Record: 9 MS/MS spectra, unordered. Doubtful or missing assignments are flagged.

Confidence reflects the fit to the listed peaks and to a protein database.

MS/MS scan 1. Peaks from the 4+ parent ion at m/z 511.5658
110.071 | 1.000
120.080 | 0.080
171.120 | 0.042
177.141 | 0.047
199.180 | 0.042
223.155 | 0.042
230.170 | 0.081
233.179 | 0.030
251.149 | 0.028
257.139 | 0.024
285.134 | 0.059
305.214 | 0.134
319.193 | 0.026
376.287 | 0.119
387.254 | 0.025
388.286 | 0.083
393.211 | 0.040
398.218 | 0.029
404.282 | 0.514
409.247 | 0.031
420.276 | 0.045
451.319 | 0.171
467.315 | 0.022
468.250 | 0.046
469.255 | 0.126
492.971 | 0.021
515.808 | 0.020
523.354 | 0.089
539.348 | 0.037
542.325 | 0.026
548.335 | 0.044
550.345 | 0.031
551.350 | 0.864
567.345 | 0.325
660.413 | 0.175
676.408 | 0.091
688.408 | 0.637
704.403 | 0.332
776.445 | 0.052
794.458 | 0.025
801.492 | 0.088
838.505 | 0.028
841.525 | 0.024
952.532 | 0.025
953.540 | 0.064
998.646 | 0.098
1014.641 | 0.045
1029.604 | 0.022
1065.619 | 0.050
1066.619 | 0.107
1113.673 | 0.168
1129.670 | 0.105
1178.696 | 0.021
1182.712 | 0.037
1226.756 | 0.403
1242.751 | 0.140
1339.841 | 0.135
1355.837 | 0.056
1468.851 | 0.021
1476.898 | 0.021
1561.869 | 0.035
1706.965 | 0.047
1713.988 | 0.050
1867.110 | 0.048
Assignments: no assignments
Call: not identified

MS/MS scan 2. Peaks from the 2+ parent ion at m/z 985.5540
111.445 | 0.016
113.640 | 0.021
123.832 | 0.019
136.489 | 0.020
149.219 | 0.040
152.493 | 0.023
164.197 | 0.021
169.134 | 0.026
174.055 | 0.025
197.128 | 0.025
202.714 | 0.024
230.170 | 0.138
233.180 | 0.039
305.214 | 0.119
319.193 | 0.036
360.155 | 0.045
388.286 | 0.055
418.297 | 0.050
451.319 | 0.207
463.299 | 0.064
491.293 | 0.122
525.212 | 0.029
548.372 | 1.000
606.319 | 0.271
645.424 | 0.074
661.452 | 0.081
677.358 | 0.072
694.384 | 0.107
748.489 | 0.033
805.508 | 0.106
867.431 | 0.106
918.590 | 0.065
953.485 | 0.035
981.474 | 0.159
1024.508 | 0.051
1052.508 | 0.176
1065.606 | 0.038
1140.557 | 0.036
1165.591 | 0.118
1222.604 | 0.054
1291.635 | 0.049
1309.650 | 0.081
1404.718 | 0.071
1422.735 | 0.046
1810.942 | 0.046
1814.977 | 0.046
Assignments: 451.319: y1 +K[+304.2071], 548.372: y2 +P, 661.452: y3 +L, 748.489: y4 +S, 805.508: y5 +G, 918.590: y6 +L, 491.293: b1 +[+304.2071]-W, 606.319: b2 +D, 677.358: b3 +A, 867.431: b4 +W[+3.9949], 981.474: b5 +N, 1052.508: b6 +A, 1165.591: b7 +L, 1222.604: b8 +G, 1309.650: b9 +S, 1422.735: b10 +L, 1291.635: b9-H2O, 1404.718: b10-H2O, 463.299: a1, 1024.508: a6, 305.214: tag ion
Call: [+304.2071]-WDAW[+3.9949]NALGSLPK[+304.2071] - 0.90

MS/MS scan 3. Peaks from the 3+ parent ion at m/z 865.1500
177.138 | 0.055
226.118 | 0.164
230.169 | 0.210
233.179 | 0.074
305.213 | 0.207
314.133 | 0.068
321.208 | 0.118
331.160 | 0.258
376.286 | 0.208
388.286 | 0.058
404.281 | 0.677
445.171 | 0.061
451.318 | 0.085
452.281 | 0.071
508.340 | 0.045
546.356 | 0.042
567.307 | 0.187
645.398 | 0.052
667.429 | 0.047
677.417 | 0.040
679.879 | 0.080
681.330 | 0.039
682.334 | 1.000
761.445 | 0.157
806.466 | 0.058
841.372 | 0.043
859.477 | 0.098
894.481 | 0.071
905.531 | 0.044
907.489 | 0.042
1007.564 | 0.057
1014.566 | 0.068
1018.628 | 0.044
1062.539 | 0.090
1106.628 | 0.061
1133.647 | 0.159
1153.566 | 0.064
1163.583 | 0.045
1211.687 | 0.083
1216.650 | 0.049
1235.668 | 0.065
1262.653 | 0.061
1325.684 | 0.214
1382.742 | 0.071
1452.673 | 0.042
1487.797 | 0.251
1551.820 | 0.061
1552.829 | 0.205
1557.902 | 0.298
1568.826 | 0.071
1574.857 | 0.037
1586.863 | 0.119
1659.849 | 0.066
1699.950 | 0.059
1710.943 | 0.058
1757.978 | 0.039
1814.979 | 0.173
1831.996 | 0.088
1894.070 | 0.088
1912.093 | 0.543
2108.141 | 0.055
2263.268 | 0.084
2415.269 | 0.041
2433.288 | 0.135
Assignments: no assignments
Call: no reliable match

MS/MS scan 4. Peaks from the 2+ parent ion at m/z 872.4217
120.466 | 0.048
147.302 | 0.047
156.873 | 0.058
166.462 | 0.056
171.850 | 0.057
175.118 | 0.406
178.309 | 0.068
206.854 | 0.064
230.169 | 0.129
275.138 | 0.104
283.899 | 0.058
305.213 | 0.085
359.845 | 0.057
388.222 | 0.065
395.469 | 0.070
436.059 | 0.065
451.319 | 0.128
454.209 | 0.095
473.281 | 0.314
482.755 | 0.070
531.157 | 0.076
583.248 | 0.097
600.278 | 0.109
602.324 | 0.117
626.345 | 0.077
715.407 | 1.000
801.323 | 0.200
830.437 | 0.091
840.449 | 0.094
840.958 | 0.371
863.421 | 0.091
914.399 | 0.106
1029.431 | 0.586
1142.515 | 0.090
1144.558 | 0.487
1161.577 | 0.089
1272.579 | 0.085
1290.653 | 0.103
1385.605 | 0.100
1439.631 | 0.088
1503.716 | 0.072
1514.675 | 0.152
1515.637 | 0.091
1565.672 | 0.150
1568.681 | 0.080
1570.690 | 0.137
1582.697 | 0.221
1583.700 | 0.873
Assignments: 175.118: y1 +R, 473.281: y4 +NLA, 602.324: y5 +E, 715.407: y6 +L, 830.437: y7 +D, 1161.577: y9 +W[+31.9898]I, 454.209: b1 +[+304.2071]-C[+45.9877], 583.248: b2 +E, 801.323: b3 +W[+31.9898], 914.399: b4 +I, 1029.431: b5 +D, 1142.515: b6 +L, 1385.605: b8 +EN, 1144.558: y9-NH3, 863.421: parent-H2O^2, 305.213: tag ion
Call: [+304.2071]-C[+45.9877]EW[+31.9898]IDLENLAR - 0.40

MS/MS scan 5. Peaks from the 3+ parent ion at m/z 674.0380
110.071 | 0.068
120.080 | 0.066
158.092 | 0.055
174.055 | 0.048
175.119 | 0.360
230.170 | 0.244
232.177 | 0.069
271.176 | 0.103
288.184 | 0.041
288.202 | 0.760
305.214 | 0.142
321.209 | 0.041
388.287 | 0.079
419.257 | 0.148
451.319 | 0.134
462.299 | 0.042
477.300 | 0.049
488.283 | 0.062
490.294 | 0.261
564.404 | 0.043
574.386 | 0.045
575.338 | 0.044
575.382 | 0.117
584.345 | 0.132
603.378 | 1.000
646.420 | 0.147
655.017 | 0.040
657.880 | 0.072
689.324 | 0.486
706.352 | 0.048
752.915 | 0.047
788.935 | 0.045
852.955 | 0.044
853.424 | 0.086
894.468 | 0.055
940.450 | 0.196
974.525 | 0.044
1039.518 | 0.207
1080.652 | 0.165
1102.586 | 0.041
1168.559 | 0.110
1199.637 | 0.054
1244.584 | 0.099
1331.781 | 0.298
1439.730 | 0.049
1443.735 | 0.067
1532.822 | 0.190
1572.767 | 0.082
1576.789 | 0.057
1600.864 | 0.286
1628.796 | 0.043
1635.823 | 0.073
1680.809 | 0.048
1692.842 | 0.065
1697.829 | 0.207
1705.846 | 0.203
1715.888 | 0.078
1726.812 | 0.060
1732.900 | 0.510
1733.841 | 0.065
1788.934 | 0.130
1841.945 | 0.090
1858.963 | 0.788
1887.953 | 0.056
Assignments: 175.119: y1 +R, 288.202: y2 +L, 488.283: y4 +AE, 706.352: y5 +W[+31.9898], 853.424: y6 +F, 940.450: y7 +S, 1039.518: y8 +V, 1168.559: y9 +E, 1600.864: y10 +K[+304.2071], 1080.652: b4, 584.345: b5^2 +S, 657.880: b6^2 +F, 1532.822: b7 +W[+31.9898], 1732.900: b9 +AE, 158.092: y1-NH3, 271.176: y2-NH3, 689.324: y5-NH3, 575.338: b5-H2O^2, 1715.888: b9-NH3, 120.080: immonium F, 305.214: tag ion
Call: [+304.2071]-DK[+304.2071]EVSFW[+31.9898]AELR - 0.90

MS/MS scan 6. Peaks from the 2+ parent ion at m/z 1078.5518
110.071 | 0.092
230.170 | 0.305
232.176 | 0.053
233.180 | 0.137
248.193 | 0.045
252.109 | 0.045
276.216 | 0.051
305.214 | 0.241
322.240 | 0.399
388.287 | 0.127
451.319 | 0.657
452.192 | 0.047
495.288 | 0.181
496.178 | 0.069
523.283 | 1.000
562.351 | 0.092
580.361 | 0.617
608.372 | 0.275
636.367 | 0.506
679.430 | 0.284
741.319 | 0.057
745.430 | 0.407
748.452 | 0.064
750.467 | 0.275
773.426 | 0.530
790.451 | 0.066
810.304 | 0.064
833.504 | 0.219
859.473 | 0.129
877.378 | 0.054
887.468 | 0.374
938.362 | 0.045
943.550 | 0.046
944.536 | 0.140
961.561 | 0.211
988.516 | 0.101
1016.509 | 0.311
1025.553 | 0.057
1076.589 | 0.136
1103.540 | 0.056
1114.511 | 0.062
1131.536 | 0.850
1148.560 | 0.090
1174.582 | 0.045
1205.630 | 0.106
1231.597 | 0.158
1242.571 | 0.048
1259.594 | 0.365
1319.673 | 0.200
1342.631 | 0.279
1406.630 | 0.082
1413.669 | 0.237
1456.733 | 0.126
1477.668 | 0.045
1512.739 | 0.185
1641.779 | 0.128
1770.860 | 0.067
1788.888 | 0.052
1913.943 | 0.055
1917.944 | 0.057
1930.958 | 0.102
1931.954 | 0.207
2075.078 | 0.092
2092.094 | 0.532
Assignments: 451.319: y1 +K[+304.2071], 580.361: y2 +E, 679.430: y3 +V, 750.467: y4 +A, 1025.553: y6 +QM[+15.9949], 523.283: b1 +[+304.2071]-W[+31.9898], 636.367: b2 +L, 773.426: b3 +H, 887.468: b4 +N, 1016.509: b5 +E, 1131.536: b6 +D, 1259.594: b7 +Q, 1406.630: b8 +M[+15.9949], 1477.668: b9 +A, 562.351: y2-H2O, 833.504: y5-CH4SO, 961.561: y6-CH4SO, 1076.589: y7-CH4SO, 1205.630: y8-CH4SO, 1319.673: y9-CH4SO, 1456.733: y10-CH4SO, 1114.511: b6-NH3, 1242.571: b7-NH3, 1342.631: b8-CH4SO, 1413.669: b9-CH4SO, 1512.739: b10-CH4SO, 1641.779: b11-CH4SO, 495.288: a1, 608.372: a2, 745.430: a3, 859.473: a4, 988.516: a5, 1103.540: a6, 1231.597: a7, 252.109: int. HN, 496.178: int. HNED, 110.071: immonium H, 305.214: tag ion
Call: [+304.2071]-W[+31.9898]LHNEDQM[+15.9949]AVEK[+304.2071] - 0.90

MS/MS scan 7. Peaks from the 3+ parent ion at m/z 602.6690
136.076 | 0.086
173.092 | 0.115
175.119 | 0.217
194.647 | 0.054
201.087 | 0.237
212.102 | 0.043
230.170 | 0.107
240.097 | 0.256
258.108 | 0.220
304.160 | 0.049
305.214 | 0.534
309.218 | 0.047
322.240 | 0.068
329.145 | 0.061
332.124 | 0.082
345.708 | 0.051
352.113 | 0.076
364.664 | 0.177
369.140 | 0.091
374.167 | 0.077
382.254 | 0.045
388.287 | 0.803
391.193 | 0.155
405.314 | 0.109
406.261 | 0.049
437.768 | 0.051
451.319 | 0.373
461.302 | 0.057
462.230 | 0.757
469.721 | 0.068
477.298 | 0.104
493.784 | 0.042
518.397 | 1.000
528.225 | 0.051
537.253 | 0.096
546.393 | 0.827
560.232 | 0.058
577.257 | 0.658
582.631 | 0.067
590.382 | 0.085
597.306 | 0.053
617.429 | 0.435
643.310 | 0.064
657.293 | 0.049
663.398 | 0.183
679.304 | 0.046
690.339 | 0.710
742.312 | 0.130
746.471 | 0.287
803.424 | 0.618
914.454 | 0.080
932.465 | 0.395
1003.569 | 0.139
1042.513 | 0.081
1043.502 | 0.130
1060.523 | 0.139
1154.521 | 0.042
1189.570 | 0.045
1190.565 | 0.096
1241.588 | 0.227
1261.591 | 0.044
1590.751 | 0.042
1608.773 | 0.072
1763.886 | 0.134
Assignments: 175.119: y1 +R, 304.160: y2 +E, 391.193: y3 +S, 462.230: y4 +A, 577.257: y5 +D, 690.339: y6 +L, 803.424: y7 +L, 932.465: y8 +E, 1060.523: y9 +Q, 1189.570: y10 +E, 546.393: b2 +K[+304.2071]I, 617.429: b3 +A, 309.218: b3^2, 746.471: b4 +E, 437.768: b5^2 +Q, 1003.569: b6 +E, 374.167: y3-NH3, 560.232: y5-NH3, 914.454: y8-H2O, 1042.513: y9-H2O, 1043.502: y9-NH3, 405.314: a1, 518.397: a2, 173.092: int. AE-CO, 201.087: int. AE, 240.097: int. EQ-H2O, 258.108: int. EQ, 329.145: int. AEQ, 305.214: tag ion
Call: K[+304.2071]IAEQELLDASER - 0.95

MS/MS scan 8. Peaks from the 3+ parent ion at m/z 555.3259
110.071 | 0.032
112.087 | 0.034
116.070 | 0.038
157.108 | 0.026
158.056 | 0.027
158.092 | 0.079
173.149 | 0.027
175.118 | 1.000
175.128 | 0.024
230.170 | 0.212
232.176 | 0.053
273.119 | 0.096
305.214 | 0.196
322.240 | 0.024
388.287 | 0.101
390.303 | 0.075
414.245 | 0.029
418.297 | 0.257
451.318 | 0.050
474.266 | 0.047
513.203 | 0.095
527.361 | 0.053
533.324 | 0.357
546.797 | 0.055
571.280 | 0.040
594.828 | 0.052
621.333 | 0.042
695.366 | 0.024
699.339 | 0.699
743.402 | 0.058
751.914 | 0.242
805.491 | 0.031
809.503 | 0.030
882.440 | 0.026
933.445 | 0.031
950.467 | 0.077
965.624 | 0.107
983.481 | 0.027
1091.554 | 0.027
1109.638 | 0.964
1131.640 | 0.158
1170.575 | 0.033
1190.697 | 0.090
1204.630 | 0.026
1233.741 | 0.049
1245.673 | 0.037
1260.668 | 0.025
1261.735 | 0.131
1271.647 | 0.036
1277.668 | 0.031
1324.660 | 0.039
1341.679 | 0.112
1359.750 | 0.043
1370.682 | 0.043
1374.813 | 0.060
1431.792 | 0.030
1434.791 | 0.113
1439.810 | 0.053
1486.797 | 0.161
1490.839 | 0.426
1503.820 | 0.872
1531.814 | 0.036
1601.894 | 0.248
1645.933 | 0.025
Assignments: 175.118: y1 +R, 474.266: y4 +AID, 699.339: y6 +E[-18.0106]N, 1131.640: y7 +K[+304.2071], 418.297: b1 +[+304.2071]-L, 533.324: b2 +D, 965.624: b3 +K[+304.2071], 1190.697: b5 +E[-18.0106]N, 1261.735: b6 +A, 1374.813: b7 +I, 157.108: y1-H2O, 158.092: y1-NH3, 273.119: y2-NH3, 571.280: y5-NH3, 390.303: a1, 1233.741: a6, 112.087: immonium R-NH3, 305.214: tag ion
Call: [+304.2071]-LDK[+304.2071]E[-18.0106]NAIDR - 0.45 / [+304.2071]-LDK[+304.2071]E[-18.0106]NALDR - 0.45
These differ only by I and L, which have the same mass.

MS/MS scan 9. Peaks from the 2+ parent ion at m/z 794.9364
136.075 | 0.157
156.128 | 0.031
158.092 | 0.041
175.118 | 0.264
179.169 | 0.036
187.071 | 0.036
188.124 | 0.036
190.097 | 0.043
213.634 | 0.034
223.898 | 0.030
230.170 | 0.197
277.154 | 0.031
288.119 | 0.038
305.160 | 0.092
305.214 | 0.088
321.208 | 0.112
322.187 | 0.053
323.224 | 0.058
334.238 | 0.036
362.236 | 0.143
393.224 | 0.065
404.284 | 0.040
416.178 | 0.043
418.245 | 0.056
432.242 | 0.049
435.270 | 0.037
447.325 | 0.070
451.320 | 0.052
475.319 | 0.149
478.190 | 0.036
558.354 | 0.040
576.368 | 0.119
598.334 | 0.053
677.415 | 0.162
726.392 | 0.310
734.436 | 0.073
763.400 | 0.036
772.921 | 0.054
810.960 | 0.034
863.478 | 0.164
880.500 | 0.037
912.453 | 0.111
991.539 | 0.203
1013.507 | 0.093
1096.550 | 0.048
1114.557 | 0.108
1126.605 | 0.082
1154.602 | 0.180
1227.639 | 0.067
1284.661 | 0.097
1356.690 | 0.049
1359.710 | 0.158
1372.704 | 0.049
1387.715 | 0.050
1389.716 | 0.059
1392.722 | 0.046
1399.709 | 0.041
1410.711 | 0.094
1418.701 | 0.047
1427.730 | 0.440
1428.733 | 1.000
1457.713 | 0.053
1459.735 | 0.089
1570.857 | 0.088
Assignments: 175.118: y1 +R, 322.187: y2 +F, 435.270: y3 +I, 598.334: y4 +Y, 726.392: y5 +Q, 912.453: y7 +GE, 1013.507: y8 +T, 1114.557: y9 +T, 1227.639: y10 +L, 362.236: b1 +[+304.2071]-G, 475.319: b2 +L, 576.368: b3 +T, 677.415: b4 +T, 734.436: b5 +G, 863.478: b6 +E, 991.539: b7 +Q, 1154.602: b8 +Y, 158.092: y1-NH3, 305.160: y2-NH3, 418.245: y3-NH3, 1096.550: y9-H2O, 558.354: b3-H2O, 334.238: a1, 447.325: a2, 1126.605: a8, 187.071: int. GE, 277.154: int. YI, 288.119: int. TGE, 416.178: int. TGEQ, 478.190: int. GEQY, 136.075: immonium Y, 305.214: tag ion
Call: [+304.2071]-GLTTGEQYIFR - 0.99

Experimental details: The sample under study is from Mus musculus. For digestion, trypsin was used. Measurements were performed with Orbitrap Fusion Lumos as the instrument.